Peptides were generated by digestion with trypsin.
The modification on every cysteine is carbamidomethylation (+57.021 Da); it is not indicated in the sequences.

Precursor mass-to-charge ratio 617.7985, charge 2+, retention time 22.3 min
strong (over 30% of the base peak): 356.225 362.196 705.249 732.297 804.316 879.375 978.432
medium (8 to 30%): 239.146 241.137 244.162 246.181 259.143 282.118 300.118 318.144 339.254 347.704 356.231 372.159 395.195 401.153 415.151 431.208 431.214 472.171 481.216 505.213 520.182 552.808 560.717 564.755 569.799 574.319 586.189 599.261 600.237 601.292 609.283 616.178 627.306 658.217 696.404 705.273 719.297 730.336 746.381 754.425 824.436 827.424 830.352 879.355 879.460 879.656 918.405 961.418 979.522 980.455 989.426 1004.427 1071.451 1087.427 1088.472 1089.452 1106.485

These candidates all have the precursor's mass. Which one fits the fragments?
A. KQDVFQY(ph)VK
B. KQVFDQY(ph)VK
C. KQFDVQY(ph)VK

B = KQVFDQY(ph)VK. Matched b and y ions stand at 6 for A, 9 for B and 6 for C.

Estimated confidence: very strong, 99%
Peak identities:
- y2, 246.181
- y5, 732.297
- y6, 879.355
- y7, 978.432
- y8, 1106.485
- b3, 356.231
- b6, 746.381
- b7, 989.426
- b8, 1088.472
- y4-H2O, 599.261
- y4-NH3, 600.237
- y7-NH3, 961.418
- y7-NH3^2, 481.216
- y8-NH3, 1089.452
- b2-H2O, 239.146
- b5-NH3, 601.292
- b8-NH3, 1071.451
- p-NH3^2, 609.283
- internal-DQY(ph)V, 586.189